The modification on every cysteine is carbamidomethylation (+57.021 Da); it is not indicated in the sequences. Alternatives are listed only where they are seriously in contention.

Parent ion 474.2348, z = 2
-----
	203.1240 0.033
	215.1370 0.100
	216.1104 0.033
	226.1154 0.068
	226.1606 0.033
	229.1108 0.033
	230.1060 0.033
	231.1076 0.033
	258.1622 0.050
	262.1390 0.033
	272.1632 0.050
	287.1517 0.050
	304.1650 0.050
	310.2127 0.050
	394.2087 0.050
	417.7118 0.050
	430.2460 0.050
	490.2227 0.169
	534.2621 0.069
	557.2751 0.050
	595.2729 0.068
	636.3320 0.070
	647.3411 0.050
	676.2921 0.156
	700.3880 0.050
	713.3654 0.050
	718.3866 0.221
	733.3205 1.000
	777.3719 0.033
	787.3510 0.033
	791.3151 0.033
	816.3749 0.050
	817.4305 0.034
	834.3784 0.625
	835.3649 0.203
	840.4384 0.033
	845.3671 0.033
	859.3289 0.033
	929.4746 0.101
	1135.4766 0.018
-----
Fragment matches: 215.14 b2; 272.16 b3; 304.17 y2; 490.22 y4; 676.29 y5; 733.32 y6; 816.37 y7-H2O; 834.38 y7
Candidate sequences: {"ITGWGEER": "secure"}
Modifications: none | Elemental formula: C41H62N12O14 | Precursor error: +4.4 ppm | Share of listed intensity explained: 55% | Bonds covered: 5 of 7 | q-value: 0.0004 | Residues whose order the peaks leave open: G5-E6, E7-R8

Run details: Origin (species): Oncorhynchus mykiss. The digestion used trypsin. Recorded on TripleTOF 5600.